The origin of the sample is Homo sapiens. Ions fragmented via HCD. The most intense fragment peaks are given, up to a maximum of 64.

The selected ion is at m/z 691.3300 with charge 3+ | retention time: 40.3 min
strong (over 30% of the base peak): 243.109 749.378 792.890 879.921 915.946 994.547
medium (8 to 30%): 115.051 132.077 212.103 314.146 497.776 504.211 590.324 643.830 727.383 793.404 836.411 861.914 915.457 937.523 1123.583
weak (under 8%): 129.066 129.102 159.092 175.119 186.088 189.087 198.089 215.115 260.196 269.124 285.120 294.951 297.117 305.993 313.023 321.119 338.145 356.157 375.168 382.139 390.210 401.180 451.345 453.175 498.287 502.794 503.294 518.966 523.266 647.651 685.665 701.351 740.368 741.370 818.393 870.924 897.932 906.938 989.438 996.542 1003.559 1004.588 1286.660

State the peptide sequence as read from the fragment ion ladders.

Precursor record: m/z 691.3300 | charge 3+ | neutral mass 2070.968 Da.

Reading the y ions from the C-terminus, with water plus a proton (19.018) as the start:
y1 175.119: +156.101 = R
y3 390.210: +215.091 = maybe N + T, or Q + S; order not shown
y4 503.294: +113.084 = L/I
y5 590.324: +87.030 = S
y6 727.383: +137.059 = H
y8 937.523: +210.140 = maybe L/I + P; order not shown
y9 994.547: +57.024 = G
y10 1123.583: +129.036 = E
y11 1286.660: +163.077 = Y
Mass difference, last y ion to MH+: 785.32 = a gap of unknown composition

Reading from the N-terminal end, the b series starts at a proton (1.007):
b? 115.051: +114.044 = maybe N, or G + G
b? 243.109: +128.058 = Q
b? 314.146: +71.037 = A
b? 401.180: +87.034 = S

b 401.180 plus y 1286.660 differs from the neutral mass plus two protons by 385.14 = a gap of unknown composition

What the steps support is <gap 114.044>QAS<gap 385.14>YEG<gap 210.140>HSL<gap 215.091>R; they leave the rest open. L = Leu or Ile.

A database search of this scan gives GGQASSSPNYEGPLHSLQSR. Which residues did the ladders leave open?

GG weighs 114.043, for the gap of 114.044.
SSPN weighs 385.160, for the gap of 385.14.
PL weighs 210.137, for the gap of 210.140.
QS weighs 215.091, for the gap of 215.091.
The peptide's calculated mass is 2070.972 Da.

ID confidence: 90%
Matched peaks:
- b2, 115.051
- y1, 175.119
- int GQ, 186.088
- int PN, 212.103
- a3, 215.115
- b3, 243.109
- b4-NH3, 297.117
- b4, 314.146
- int PNY, 375.168
- y3, 390.210
- b5, 401.180
- y9 2+, 497.776
- y4, 503.294
- int PNYE, 504.211
- y5, 590.324
- y11 2+, 643.830
- precursor-NH3 3+, 685.665
- y6, 727.383
- y13-H2O 2+, 740.368
- y13 2+, 749.378
- y14 2+, 792.890
- y15 2+, 836.411
- y16-H2O 2+, 870.924
- y16 2+, 879.921
- y17-NH3 2+, 906.938
- y8, 937.523
- y9, 994.547
- y10, 1123.583
- y11, 1286.660